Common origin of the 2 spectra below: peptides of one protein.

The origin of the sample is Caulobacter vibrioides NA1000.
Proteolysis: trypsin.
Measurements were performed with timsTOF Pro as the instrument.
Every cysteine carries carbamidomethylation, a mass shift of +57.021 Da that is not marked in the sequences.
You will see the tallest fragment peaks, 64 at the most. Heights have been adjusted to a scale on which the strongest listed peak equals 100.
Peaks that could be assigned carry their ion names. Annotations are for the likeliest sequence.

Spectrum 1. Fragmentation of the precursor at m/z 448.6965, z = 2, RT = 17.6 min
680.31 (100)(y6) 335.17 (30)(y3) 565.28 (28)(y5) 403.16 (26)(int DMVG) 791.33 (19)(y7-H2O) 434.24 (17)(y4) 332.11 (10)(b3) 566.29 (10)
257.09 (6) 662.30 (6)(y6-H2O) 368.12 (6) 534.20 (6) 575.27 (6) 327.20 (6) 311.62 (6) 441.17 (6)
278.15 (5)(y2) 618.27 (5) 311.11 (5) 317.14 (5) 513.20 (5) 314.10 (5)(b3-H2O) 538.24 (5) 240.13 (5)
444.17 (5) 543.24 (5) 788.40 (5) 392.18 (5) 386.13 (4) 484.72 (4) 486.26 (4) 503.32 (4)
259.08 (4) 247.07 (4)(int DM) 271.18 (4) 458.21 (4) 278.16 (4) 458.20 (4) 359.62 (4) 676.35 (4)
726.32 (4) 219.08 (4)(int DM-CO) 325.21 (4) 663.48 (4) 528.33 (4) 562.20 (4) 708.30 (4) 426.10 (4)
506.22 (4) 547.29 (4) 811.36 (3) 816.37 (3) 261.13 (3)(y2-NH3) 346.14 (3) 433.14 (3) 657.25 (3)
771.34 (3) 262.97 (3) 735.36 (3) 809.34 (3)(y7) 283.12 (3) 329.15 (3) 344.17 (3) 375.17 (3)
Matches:
1. SEDMVGMK	99%

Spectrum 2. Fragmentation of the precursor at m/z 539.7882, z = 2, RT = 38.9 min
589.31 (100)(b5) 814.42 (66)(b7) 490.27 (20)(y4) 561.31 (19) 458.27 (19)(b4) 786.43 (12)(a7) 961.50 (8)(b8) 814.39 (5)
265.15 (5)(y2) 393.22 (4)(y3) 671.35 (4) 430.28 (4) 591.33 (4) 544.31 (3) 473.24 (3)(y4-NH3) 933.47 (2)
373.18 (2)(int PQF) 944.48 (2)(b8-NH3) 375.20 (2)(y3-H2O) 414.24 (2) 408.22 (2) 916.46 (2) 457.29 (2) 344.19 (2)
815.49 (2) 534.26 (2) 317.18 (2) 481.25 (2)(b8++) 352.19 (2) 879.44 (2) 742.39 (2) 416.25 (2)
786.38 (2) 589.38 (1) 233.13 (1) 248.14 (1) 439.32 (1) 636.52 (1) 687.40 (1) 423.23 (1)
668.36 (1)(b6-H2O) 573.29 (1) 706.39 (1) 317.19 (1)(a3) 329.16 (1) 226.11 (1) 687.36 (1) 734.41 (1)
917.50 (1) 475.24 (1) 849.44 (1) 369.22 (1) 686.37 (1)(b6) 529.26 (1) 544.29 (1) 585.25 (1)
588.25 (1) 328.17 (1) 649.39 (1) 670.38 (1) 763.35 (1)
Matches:
1. RSTIMPQFV	99%

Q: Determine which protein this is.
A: Small ribosomal subunit protein uS19 (rpsS, B8H4D8).

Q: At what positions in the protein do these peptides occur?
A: RSTIMPQFV (37-45), SEDMVGMK (63-70).

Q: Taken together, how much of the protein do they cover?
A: 18% of the protein: 17 of 92 residues.